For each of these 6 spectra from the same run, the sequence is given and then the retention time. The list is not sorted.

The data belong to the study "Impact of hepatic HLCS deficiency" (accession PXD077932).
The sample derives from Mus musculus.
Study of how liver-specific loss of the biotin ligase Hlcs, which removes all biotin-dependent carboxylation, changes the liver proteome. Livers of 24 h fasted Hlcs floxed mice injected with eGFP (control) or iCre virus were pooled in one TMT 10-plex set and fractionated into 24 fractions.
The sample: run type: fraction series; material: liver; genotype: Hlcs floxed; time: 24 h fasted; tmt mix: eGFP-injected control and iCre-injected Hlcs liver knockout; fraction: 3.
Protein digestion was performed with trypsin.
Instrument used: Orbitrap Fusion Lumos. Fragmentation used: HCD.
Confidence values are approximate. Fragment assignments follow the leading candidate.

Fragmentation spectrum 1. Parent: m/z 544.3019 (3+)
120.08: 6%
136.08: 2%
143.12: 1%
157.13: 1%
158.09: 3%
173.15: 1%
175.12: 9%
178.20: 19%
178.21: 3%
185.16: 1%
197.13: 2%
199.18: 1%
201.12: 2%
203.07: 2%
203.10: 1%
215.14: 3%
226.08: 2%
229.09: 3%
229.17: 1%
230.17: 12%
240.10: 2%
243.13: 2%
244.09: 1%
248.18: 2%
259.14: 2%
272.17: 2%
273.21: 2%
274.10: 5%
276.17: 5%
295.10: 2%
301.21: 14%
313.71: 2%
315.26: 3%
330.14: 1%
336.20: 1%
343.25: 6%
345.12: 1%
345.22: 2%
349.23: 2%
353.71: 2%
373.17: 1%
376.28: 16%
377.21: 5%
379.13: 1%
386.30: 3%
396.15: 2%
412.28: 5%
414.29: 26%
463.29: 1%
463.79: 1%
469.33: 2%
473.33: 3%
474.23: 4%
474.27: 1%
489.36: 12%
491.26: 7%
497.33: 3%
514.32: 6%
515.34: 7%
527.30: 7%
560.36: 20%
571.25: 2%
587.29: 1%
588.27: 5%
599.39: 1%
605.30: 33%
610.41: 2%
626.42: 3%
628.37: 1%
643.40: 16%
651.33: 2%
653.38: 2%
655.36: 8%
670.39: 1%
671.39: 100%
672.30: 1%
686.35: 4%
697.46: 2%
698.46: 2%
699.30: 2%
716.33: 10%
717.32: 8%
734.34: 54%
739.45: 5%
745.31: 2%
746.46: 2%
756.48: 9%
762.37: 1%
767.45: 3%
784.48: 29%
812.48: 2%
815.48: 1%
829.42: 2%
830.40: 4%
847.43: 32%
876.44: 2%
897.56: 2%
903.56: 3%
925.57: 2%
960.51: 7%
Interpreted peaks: 671.39 (b(4)); 734.34 (y(6)); 605.30 (y(5)); 847.43 (y(7)); 784.48 (b(5)); 414.29 (b(2)); 643.40 (a(4)); 301.21 (b(1)); 230.17 (cleaved tag); 716.33 (y(6)-H2O); 175.12 (y(1)); 756.48 (a(5)); 717.32 (y(6)-NH3); 960.51 (y(8)); 491.26 (y(4)); 515.34 (a(3)); 588.27 (y(5)-NH3); 377.21 (y(3)); 276.17 (y(2)); 830.40 (y(7)-NH3); 474.23 (y(4)-NH3); 386.30 (a(2)); 767.45 (b(5)-NH3); 229.09 (NN internal); 215.14 (LE-CO internal); 158.09 (y(1)-NH3); 226.08 (EN-H2O internal); 259.14 (y(2)-NH3); 273.21 (a(1)); 243.13 (LE internal); 653.38 (b(4)-H2O); 897.56 (b(6)); 829.42 (y(7)-H2O); 244.09 (EN internal); 203.10 (TT internal); 587.29 (y(5)-H2O); 330.14 (NNT internal)
Proposed sequence: [TMT6plex]-ALEQLLENNTTR (99%)
Eluted at 62.3 min

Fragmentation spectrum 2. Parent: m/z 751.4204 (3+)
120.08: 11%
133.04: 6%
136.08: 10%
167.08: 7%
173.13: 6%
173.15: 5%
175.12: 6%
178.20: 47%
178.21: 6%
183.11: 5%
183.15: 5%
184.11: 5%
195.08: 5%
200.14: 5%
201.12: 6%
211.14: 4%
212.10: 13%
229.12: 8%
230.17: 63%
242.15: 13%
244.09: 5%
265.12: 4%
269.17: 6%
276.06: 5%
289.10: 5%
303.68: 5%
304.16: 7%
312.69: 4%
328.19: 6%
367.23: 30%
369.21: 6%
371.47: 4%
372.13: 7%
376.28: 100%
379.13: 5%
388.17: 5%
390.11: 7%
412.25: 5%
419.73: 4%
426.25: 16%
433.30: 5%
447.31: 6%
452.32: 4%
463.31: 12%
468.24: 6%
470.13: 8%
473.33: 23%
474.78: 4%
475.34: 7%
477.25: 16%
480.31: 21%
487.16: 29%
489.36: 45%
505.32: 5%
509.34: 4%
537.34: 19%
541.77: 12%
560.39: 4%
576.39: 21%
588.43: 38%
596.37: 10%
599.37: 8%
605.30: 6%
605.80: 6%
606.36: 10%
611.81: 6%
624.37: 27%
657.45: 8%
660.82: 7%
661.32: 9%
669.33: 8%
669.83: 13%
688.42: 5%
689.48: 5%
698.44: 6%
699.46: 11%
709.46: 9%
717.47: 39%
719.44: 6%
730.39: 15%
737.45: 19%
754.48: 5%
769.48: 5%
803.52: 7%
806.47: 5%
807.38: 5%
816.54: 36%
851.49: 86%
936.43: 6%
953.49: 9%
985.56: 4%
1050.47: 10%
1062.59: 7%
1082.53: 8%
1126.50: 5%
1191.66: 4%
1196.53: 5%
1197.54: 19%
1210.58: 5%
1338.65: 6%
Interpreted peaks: 376.28 (y(1)); 851.49 (b(6)); 230.17 (cleaved tag); 489.36 (y(2)); 717.47 (y(4)); 588.43 (y(3)); 816.54 (y(5)); 367.23 (b(1)); 487.16 (PNC[Carbamidomethyl]D internal); 624.37 (b(4)); 480.31 (b(2)); 737.45 (b(5)); 537.34 (b(3)); 426.25 (b(6) 2+); 212.10 (NP internal); 699.46 (y(4)-H2O); 596.37 (a(4)); 606.36 (b(4)-H2O); 709.46 (a(5)); 661.32 (b(10)-NH3 2+ isotope); 229.12 (VE internal); 669.33 (b(10) 2+); 390.11 (NC[Carbamidomethyl]D internal); 1062.59 (b(8)); 660.82 (b(10)-NH3 2+); 372.13 (PNC[Carbamidomethyl] internal); 201.12 (SI internal); 719.44 (b(5)-H2O); 328.19 (VVE internal); 133.04 (imm. C(cam)); 173.13 (SI-CO internal); 269.17 (b(3) 2+); 611.81 (b(9) 2+); 303.68 (b(4)-H2O 2+); 183.11 (SI-H2O internal); 276.06 (C[Carbamidomethyl]D internal); 184.11 (NP-CO internal); 452.32 (a(2)); 509.34 (a(3)); 474.78 (b(7) 2+); 312.69 (b(4) 2+)
Proposed sequence: [TMT6plex]-HIGSINPNC[Carbamidomethyl]DVVEVIK[TMT6plex] (99%)
Further peaks fit a co-eluting peptide: [TMT6plex]-LGHAETDEQLQNIISK[TMT6plex] (3+, m/z 752.09): 463.31 (y(2)); 576.39 (y(3)); 689.48 (y(4)); 803.52 (y(5)); 953.49 (b(7)); 1082.53 (b(8)); 1210.58 (b(9))
Eluted at 57.5 min

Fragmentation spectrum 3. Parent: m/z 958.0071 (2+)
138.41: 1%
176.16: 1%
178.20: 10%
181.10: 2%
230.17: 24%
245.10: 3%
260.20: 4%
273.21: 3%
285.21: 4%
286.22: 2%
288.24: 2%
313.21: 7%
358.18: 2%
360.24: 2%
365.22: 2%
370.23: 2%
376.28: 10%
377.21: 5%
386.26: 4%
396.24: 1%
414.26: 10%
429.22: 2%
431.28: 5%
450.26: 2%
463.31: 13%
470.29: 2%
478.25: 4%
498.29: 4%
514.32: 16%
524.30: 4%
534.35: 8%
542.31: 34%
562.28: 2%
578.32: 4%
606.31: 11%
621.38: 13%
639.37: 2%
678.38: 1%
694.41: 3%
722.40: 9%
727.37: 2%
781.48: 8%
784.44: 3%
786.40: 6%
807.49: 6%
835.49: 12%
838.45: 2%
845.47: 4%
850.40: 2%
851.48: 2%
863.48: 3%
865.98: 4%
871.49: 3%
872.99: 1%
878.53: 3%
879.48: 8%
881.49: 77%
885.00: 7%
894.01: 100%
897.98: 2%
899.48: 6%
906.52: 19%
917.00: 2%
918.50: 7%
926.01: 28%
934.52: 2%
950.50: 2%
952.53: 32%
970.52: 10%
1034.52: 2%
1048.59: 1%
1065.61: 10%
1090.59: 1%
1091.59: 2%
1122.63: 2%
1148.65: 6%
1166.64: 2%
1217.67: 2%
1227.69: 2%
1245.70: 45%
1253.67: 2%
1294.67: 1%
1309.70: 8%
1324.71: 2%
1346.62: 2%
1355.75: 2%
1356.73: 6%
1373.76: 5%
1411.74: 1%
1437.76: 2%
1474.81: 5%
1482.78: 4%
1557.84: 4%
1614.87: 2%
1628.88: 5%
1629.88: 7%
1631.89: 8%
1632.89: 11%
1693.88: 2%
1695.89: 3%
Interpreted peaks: 881.49 (y(6)); 1245.70 (y(10)-CH4SO); 542.31 (b(3)-CH4SO); 952.53 (y(7)); 926.01 (precursor-CH4SO 2+); 230.17 (cleaved tag); 463.31 (y(2)); 621.38 (y(4)); 606.31 (b(3)); 414.26 (b(2)-CH4SO); 376.28 (y(1)); 1065.61 (y(8)); 970.52 (b(7)-CH4SO); 534.35 (y(3)); 1309.70 (y(10)); 899.48 (b(6)-CH4SO); 786.40 (b(5)-CH4SO); 1148.65 (y(9)-CH4SO); 377.21 (b(1)); 1474.81 (y(12)-CH4SO); 1373.76 (y(11)-CH4SO); 478.25 (b(2)); 578.32 (a(3)); 524.30 (y(8)-H2O 2+); 863.48 (y(6)-H2O); 784.44 (y(5)); 429.22 (PM[Oxidation]IA internal); 358.18 (PM[Oxidation]I internal); 639.37 (b(4)-CH4SO); 1437.76 (y(11)); 934.52 (y(7)-H2O); 850.40 (b(5)); 450.26 (a(2)); 1034.52 (b(7)); 1048.59 (y(8)-NH3)
Proposed sequence: [TMT6plex]-M[Oxidation]TQPM[Oxidation]IAPYSASK[TMT6plex] (99%)
Eluted at 42.5 min

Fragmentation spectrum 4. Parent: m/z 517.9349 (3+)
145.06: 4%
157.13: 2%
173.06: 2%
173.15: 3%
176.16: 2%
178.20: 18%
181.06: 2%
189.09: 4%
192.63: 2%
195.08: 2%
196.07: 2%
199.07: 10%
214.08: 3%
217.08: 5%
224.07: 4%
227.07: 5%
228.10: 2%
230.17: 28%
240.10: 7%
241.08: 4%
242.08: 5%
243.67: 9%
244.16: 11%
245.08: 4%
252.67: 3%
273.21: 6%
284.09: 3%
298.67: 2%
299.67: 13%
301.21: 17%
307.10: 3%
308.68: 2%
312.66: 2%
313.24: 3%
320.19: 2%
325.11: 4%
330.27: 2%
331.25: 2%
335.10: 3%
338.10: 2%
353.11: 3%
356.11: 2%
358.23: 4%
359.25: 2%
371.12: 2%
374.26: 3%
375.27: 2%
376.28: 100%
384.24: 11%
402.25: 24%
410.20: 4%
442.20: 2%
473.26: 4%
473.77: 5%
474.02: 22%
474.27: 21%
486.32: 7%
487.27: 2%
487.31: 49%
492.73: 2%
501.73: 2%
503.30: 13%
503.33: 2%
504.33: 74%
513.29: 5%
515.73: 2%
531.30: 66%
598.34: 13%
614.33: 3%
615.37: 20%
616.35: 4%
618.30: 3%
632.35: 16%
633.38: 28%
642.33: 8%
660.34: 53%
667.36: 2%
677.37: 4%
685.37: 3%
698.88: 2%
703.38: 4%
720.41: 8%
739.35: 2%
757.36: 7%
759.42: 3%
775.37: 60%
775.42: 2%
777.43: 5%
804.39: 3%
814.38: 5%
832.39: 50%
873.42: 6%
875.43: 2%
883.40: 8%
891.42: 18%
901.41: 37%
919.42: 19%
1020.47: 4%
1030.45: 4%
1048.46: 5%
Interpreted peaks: 376.28 (y(1)); 504.33 (y(2)); 531.30 (b(3)); 775.37 (b(5)); 660.34 (b(4)); 832.39 (b(6)); 487.31 (y(2)-NH3); 901.41 (b(7)-H2O); 230.17 (cleaved tag); 633.38 (y(3)); 402.25 (b(2)); 615.37 (y(3)-H2O); 919.42 (b(7)); 891.42 (a(7)); 301.21 (b(1)); 632.35 (a(4)); 503.30 (a(3)); 244.16 (y(2)-NH3 2+); 384.24 (b(2)-H2O); 199.07 (SE-H2O internal); 720.41 (y(4)); 642.33 (b(4)-H2O); 486.32 (y(2)-H2O); 757.36 (b(5)-H2O); 273.21 (a(1)); 227.07 (ED-H2O internal); 513.29 (b(3)-H2O); 814.38 (b(6)-H2O); 1048.46 (b(8)); 217.08 (SE internal); 777.43 (y(5)); 703.38 (y(4)-NH3); 189.09 (SE-CO internal); 1030.45 (b(8)-H2O); 245.08 (ED internal); 1020.47 (a(8)); 145.06 (GS internal); 616.35 (y(3)-NH3); 374.26 (a(2)); 804.39 (a(6)); 252.67 (y(2) 2+); 759.42 (y(5)-H2O); 308.68 (y(3)-NH3 2+); 359.25 (y(1)-NH3); 875.43 (y(6)-NH3); 173.06 (DG internal)
Proposed sequence: [TMT6plex]-ATEEDGSEQK[TMT6plex] (99%)
Eluted at 21.2 min

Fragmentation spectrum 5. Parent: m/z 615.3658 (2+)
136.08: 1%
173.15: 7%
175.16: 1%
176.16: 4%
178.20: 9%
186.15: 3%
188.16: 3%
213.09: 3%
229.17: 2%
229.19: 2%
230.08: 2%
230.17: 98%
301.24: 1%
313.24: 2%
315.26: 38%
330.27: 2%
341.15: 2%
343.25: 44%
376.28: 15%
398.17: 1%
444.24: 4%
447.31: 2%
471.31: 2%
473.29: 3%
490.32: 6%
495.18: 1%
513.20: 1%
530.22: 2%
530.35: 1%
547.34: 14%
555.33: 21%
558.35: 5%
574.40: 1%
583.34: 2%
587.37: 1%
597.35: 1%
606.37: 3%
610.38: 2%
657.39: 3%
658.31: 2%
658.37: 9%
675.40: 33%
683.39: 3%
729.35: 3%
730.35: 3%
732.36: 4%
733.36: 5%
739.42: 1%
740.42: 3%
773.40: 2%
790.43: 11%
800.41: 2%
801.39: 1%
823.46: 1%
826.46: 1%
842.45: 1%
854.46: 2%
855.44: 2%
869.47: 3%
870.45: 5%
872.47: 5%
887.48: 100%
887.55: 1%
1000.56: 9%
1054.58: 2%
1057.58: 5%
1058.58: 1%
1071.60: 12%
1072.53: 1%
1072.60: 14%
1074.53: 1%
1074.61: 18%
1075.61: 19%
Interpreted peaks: 887.48 (y(6)); 230.17 (cleaved tag); 343.25 (b(1)); 315.26 (a(1)); 675.40 (y(4)); 555.33 (b(3)); 376.28 (y(1)); 547.34 (y(3)); 790.43 (y(5)); 658.37 (y(4)-NH3); 490.32 (y(2)); 870.45 (y(6)-NH3); 444.24 (y(6) 2+); 740.42 (b(5)); 213.09 (PD internal); 683.39 (b(4)); 869.47 (y(6)-H2O); 606.37 (precursor-H2O 2+); 657.39 (y(4)-H2O); 473.29 (y(2)-NH3); 341.15 (PDQ internal); 773.40 (y(5)-NH3); 854.46 (b(6)); 826.46 (a(6)); 398.17 (PDQG internal)
Proposed sequence: [TMT6plex]-LPDQGNK[TMT6plex] (99%)
Eluted at 33.7 min

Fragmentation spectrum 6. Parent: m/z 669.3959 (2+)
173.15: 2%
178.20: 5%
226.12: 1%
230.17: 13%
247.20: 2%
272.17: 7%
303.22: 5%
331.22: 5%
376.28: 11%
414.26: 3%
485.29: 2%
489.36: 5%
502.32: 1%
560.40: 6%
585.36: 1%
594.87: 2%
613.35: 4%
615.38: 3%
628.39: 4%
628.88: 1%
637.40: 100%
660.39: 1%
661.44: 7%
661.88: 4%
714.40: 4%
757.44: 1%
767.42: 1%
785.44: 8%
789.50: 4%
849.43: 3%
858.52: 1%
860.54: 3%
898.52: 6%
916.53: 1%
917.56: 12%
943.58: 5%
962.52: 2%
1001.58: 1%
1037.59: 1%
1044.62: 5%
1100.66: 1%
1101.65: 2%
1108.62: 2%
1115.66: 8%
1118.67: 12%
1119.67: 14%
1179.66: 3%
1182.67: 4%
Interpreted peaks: 637.40 (precursor-CH4SO 2+); 230.17 (cleaved tag); 376.28 (y(1)); 785.44 (b(6)-CH4SO); 661.44 (y(4)); 560.40 (y(3)); 898.52 (b(7)-CH4SO); 943.58 (y(7)-CH4SO); 331.22 (b(1)); 489.36 (y(2)); 303.22 (a(1)); 613.35 (b(4)-CH4SO); 714.40 (b(5)-CH4SO); 789.50 (y(5)); 860.54 (y(6)); 414.26 (b(2)-CH4SO); 849.43 (b(6)); 485.29 (b(3)-CH4SO); 962.52 (b(7)); 660.39 (precursor-H2O 2+)
Proposed sequence: [TMT6plex]-TM[Oxidation]AQTAIK[TMT6plex] (99%)
Eluted at 28.7 min